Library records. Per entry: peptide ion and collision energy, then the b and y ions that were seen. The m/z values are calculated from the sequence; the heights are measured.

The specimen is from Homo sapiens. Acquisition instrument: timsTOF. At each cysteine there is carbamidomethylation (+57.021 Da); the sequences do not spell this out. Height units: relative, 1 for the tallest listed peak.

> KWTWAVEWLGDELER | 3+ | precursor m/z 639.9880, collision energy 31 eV
304.162 / 1.00 y2
544.272 / 0.98 b8²⁺
718.337 / 0.54 y6
772.414 / 0.90 b6
831.421 / 0.90 y7
901.457 / 0.48 b7
1087.536 / 0.11 b8

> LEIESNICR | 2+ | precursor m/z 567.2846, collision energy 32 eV
356.218 / 0.63 b3
562.277 / 0.70 y4
649.309 / 1.00 y5
778.351 / 0.35 y6
891.435 / 0.46 y7
1020.478 / 0.90 y8

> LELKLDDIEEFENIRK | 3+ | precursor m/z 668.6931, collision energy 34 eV
356.218 / 0.29 b3
468.251 / 0.31 y7²⁺
530.341 / 0.48 y4
589.314 / 0.73 y9²⁺
599.814 / 0.44 b10²⁺
659.383 / 0.69 y5
806.452 / 0.82 y6
824.931 / 0.68 y13²⁺
827.451 / 1.00 b7
881.473 / 0.46 y14²⁺
935.495 / 0.81 y7
1064.537 / 0.40 y8
1069.578 / 0.26 b9
1198.620 / 0.61 b10

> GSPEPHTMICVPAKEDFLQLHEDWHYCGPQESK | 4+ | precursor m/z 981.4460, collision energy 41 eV
242.114 / 0.55 b3
371.156 / 0.33 b4
588.299 / 0.29 y5
805.351 / 0.27 y7
836.844 / 1.00 y13²⁺
957.415 / 0.24 y15²⁺
968.414 / 0.11 y8
1005.477 / 0.28 b18²⁺
1105.473 / 0.20 y9
1487.168 / 0.25 y24²⁺

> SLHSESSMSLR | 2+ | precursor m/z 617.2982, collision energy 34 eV
338.182 / 1.00 b3
425.214 / 0.94 b4
506.276 / 0.23 y4
554.257 / 0.60 b5
680.340 / 0.59 y6
809.382 / 0.24 y7
896.414 / 0.47 y8
1033.473 / 0.28 y9

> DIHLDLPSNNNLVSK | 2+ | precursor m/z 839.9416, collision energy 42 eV
234.145 / 0.41 y2
333.213 / 0.57 y3
366.177 / 0.50 b3
479.261 / 0.70 b4
560.340 / 0.27 y5
594.288 / 1.00 b5
674.383 / 0.15 y6
707.372 / 0.31 b6
804.425 / 0.24 b7
972.511 / 0.60 y9
1085.595 / 0.39 y10
1200.622 / 0.38 y11
1313.706 / 0.71 y12